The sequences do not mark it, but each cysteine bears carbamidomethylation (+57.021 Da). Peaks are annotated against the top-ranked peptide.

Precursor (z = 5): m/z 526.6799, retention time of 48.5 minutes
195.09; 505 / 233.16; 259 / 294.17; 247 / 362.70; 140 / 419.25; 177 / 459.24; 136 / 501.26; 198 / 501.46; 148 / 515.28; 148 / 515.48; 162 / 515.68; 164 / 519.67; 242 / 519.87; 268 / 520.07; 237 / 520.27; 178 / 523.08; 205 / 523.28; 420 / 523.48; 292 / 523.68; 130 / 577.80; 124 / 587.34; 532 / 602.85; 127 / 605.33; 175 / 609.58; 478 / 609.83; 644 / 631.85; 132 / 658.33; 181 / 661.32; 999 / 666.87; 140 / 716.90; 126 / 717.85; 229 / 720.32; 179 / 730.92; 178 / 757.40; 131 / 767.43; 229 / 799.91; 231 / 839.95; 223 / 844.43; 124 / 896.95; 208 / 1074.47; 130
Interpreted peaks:
b2	195.09
y4^2	294.17
y5^2	362.70
y6^2	419.25
y21^5	515.28
y21^5 isotope	515.48
y21^5 2nd isotope	515.68
precursor-H2O^5	523.08
precursor-NH3^5	523.28
precursor-NH3^5 isotope	523.48
precursor-NH3^5 2nd isotope	523.68
y4	587.34
y12^2	730.92
y14^2	839.95
b16^2	896.95
Shortlist:
1. GHSVREWVSMAGPRLEIHHRFK - 0.90
Mass error: +0.9 ppm | Bond coverage: 7 of 21 | Taxon: Homo sapiens | Neutral mass: 2628.363 Da | Stretches of unproven order: S3-V8, S9-M10, A11-E16, H19-K22

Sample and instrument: Organism(s): Homo sapiens. Sample conditions: strain: U2OS; treatment: hydroxyurea; time: 24 h; extract: His10-SUMO-2 conjugate purification (denaturing). Digestion was done with trypsin. Note that fragmentation was by HCD.